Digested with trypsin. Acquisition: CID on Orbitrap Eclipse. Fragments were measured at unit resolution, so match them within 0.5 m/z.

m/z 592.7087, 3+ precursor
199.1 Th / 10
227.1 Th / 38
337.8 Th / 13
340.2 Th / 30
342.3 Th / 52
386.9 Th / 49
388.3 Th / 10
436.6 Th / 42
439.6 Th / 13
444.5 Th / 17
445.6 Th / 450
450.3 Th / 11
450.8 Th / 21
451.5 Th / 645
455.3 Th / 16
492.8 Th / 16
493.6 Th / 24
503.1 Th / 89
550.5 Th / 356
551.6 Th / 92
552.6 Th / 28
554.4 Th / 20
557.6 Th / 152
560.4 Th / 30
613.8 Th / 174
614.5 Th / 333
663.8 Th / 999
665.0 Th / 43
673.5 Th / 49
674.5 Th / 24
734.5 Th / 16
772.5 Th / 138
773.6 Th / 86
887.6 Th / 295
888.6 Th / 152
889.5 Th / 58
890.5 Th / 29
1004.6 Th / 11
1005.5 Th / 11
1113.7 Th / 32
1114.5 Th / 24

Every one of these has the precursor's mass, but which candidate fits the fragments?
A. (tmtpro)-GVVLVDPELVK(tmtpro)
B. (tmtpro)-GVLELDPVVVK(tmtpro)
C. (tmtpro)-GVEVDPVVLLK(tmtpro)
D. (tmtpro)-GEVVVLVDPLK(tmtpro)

(tmtpro)-GVVLVDPELVK(tmtpro), candidate A.

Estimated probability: 0.99
Peak identities: 386.9 is b5^2, 445.6 is y5^2, 451.5 is y1, 503.1 is y6^2, 550.5 is y2, 551.6 is y2 M+1, 557.6 is b8^2, 560.4 is b3, 613.8 is b9^2, 663.8 is b10^2, 673.5 is b4, 674.5 is b4 M+1, 772.5 is b5, 773.6 is b5 M+1, 887.6 is b6, 888.6 is b6 M+1, 1004.6 is y6, 1113.7 is b8, 1114.5 is b8 M+1